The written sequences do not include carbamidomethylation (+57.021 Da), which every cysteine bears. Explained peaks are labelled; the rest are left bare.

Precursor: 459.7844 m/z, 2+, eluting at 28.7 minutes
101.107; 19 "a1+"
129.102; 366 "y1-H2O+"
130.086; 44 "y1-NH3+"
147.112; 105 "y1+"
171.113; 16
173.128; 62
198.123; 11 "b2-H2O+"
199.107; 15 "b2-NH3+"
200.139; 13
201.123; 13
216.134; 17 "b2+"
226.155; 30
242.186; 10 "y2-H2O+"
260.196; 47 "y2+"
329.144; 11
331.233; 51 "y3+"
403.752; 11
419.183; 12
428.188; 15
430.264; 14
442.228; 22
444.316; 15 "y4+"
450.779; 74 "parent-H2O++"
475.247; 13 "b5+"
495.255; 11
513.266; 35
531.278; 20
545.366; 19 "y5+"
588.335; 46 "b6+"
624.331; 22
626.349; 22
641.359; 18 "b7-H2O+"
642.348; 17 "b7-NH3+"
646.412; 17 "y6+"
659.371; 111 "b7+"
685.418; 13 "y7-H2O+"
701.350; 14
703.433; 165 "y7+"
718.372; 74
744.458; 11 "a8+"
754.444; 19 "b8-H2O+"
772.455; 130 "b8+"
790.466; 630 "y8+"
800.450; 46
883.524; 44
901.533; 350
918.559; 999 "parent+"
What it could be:
1. KSGTTIALK [secure, 99%]
Elemental formula: C40H75N11O13; Monoisotopic mass: 917.5546 Da; Mass error: -0.4 ppm; Matched intensity: 78%; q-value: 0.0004; Protein: Protein diaphanous homolog 1 (DIAPH1, O60610); Species: Homo sapiens

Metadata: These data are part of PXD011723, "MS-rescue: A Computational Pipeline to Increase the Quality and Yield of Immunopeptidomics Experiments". Organism: Homo sapiens. Take into account that no protease digestion was applied to these peptides. Note that the instrument was Orbitrap Fusion Lumos.